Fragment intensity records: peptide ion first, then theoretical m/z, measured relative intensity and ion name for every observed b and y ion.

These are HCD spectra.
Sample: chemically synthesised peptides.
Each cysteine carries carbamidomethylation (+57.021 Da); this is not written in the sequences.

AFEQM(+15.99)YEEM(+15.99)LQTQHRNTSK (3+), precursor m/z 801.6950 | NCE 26
(219.113,76) [b2]
(348.155,17) [b3]
(550.284,14) [y9 2+]
(606.826,17) [y10 2+]
(623.249,26) [b5]
(742.395,10) [y6]
(744.865,31) [y12 2+]
(809.386,52) [y13 2+]
(890.918,100) [y14 2+]
(964.435,95) [y15 2+]
(1028.465,67) [y16 2+]
(1085.470,12) [b17 2+]
(1092.986,88) [y17 2+]

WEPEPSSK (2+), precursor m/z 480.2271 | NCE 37
(147.113,14) [y1]
(234.145,18) [y2]
(316.129,6) [b2]
(321.177,14) [y3]
(322.666,3) [y6 2+]
(418.230,100) [y4]
(547.272,4) [y5]
(644.325,27) [y6]

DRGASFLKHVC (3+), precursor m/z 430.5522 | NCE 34
(179.048,100) [y1]
(244.117,2) [b5 2+]
(272.135,8) [b2]
(278.117,17) [y2]
(328.681,7) [y5 2+]
(329.157,7) [b3]
(400.194,19) [b4]
(402.215,2) [y6 2+]
(415.176,35) [y3]
(445.731,2) [y7 2+]
(487.226,60) [b5]
(506.770,10) [b9 2+]
(543.271,27) [y4]
(556.304,8) [b10 2+]
(634.294,33) [b6]
(656.355,13) [y5]
(747.378,8) [b7]
(803.423,2) [y6]
(875.473,26) [b8]

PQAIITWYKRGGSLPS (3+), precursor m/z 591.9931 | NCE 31
(106.050,2) [y1]
(203.103,100) [y2]
(226.119,30) [b2]
(297.156,23) [b3]
(316.187,2) [y3]
(410.240,17) [b4]
(523.324,6) [b5]
(551.308,2) [b9 2+]
(575.804,1) [y10 2+]
(624.372,4) [b6]
(626.328,3) [y11 2+]
(673.363,3) [y7]
(682.870,4) [y12 2+]
(686.380,1) [b12 2+]
(729.896,7) [b13 2+]
(739.412,4) [y13 2+]
(774.930,17) [y14 2+]
(786.438,16) [b14 2+]
(801.458,3) [y8]
(838.960,7) [y15 2+]
(964.521,3) [y9]
(1150.600,2) [y10]
(1251.648,2) [y11]

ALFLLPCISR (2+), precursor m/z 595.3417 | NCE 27
(185.128,12) [b2]
(316.663,5) [y5 2+]
(332.197,29) [b3]
(373.205,5) [y6 2+]
(445.281,25) [b4]
(503.281,4) [y8 2+]
(535.266,1) [y4]
(558.365,7) [b5]
(632.318,100) [y5]
(745.403,29) [y6]
(858.487,18) [y7]
(1005.555,13) [y8]

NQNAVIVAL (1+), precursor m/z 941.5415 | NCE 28
(243.109,30) [b2]
(302.207,1) [y3]
(357.152,20) [b3]
(415.292,2) [y4]
(428.189,100) [b4]
(514.360,1) [y5]
(527.257,87) [b5]
(640.341,46) [b6]
(739.410,19) [b7]
(810.447,10) [b8]

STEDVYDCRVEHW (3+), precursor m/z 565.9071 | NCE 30
(189.087,46) [b2]
(205.097,37) [y1]
(318.130,3) [b3]
(342.156,31) [y2]
(433.157,9) [b4]
(443.703,43) [y6 2+]
(471.199,5) [y3]
(501.217,14) [y7 2+]
(582.748,55) [y8 2+]
(632.282,39) [y9 2+]
(689.796,77) [y10 2+]
(726.368,3) [y5]
(746.312,9) [b12 2+]
(754.317,100) [y11 2+]
(804.841,11) [y12 2+]
(810.315,4) [b7]
(886.399,13) [y6]
(1001.426,11) [y7]
(1164.489,12) [y8]

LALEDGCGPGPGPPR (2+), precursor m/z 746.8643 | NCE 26
(175.119,7) [y1]
(185.128,64) [b2]
(272.172,11) [y2]
(298.213,32) [b3]
(369.224,45) [y3]
(426.246,9) [y4]
(427.255,21) [b4]
(447.716,2) [y9 2+]
(476.227,4) [y10 2+]
(523.299,50) [y5]
(533.740,7) [y11 2+]
(542.282,18) [b5]
(580.320,11) [y6]
(598.262,16) [y12 2+]
(599.304,5) [b6]
(654.804,93) [y13 2+]
(677.373,72) [y7]
(690.322,18) [y14 2+]
(734.394,99) [y8]
(759.334,10) [b7]
(816.356,9) [b8]
(894.425,30) [y9]
(951.447,72) [y10]
(970.430,10) [b10]
(1066.474,100) [y11]
(1067.483,40) [b11]
(1124.504,10) [b12]
(1195.516,68) [y12]
(1221.557,2) [b13]
(1308.600,22) [y13]
(1318.610,1) [b14]
(1379.637,4) [y14]

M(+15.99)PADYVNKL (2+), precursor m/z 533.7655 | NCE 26
(132.102,22) [y1]
(245.095,79) [b2]
(260.197,62) [y2]
(316.133,40) [b3]
(374.240,81) [y3]
(431.159,33) [b4]
(460.248,49) [y8 2+]
(468.218,27) [b8 2+]
(473.308,66) [y4]
(594.223,47) [b5]
(636.372,51) [y5]
(693.291,100) [b6]
(751.398,79) [y6]
(807.334,66) [b7]
(822.436,98) [y7]
(919.488,87) [y8]
(935.429,13) [b8]

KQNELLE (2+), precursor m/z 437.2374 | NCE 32
(148.060,100) [y1]
(250.627,6) [b4 2+]
(257.161,7) [b2]
(261.145,28) [y2]
(371.204,7) [b3]
(500.246,50) [b4]
(613.330,59) [b5]
(726.414,13) [b6]

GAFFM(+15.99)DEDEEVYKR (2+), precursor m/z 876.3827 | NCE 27
(129.066,1) [b2]
(175.119,27) [y1]
(276.134,58) [b3]
(303.214,19) [y2]
(423.203,12) [b4]
(466.277,39) [y3]
(565.346,16) [y4]
(570.238,11) [b5]
(665.285,34) [y10 2+]
(685.265,9) [b6]
(694.388,16) [y5]
(738.819,100) [y11 2+]
(812.353,74) [y12 2+]
(814.308,4) [b7]
(823.431,39) [y6]
(847.872,7) [y13 2+]
(929.335,8) [b8]
(938.458,33) [y7]
(1067.500,35) [y8]
(1182.527,76) [y9]
(1187.420,6) [b10]
(1286.488,5) [b11]
(1329.563,54) [y10]
(1476.631,17) [y11]

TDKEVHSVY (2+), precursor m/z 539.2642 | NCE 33
(182.081,58) [y1]
(217.082,25) [b2]
(281.150,16) [y2]
(345.177,4) [b3]
(355.677,51) [b6 2+]
(399.193,100) [b7 2+]
(431.227,14) [y7 2+]
(448.727,19) [b8 2+]
(474.219,15) [b4]
(488.740,13) [y8 2+]
(505.241,21) [y4]
(573.288,12) [b5]
(604.309,7) [y5]
(710.347,25) [b6]
(733.352,10) [y6]
(797.379,24) [b7]
(861.446,18) [y7]
(896.447,7) [b8]

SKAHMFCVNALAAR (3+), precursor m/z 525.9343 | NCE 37
(175.119,100) [y1]
(216.134,8) [b2]
(246.156,16) [y2]
(317.193,74) [y3]
(424.230,21) [b4]
(430.277,62) [y4]
(431.689,20) [b7 2+]
(481.223,6) [b8 2+]
(501.314,74) [y5]
(538.244,9) [b9 2+]
(555.271,17) [b5]
(615.357,91) [y6]
(645.316,4) [y11 2+]
(680.834,8) [y12 2+]
(702.339,16) [b6]
(714.426,24) [y7]
(862.370,18) [b7]
(874.456,12) [y8]
(961.438,6) [b8]
(1021.525,4) [y9]
(1152.565,5) [y10]

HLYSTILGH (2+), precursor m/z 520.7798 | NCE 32
(156.077,100) [y1]
(213.098,60) [y2]
(251.150,66) [b2]
(326.182,26) [y3]
(414.214,9) [b3]
(439.266,5) [y4]
(501.246,3) [b4]
(540.314,4) [y5]
(602.293,9) [b5]
(627.346,10) [y6]
(715.377,10) [b6]
(790.409,34) [y7]
(828.461,4) [b7]
(885.483,8) [b8]
(903.493,13) [y8]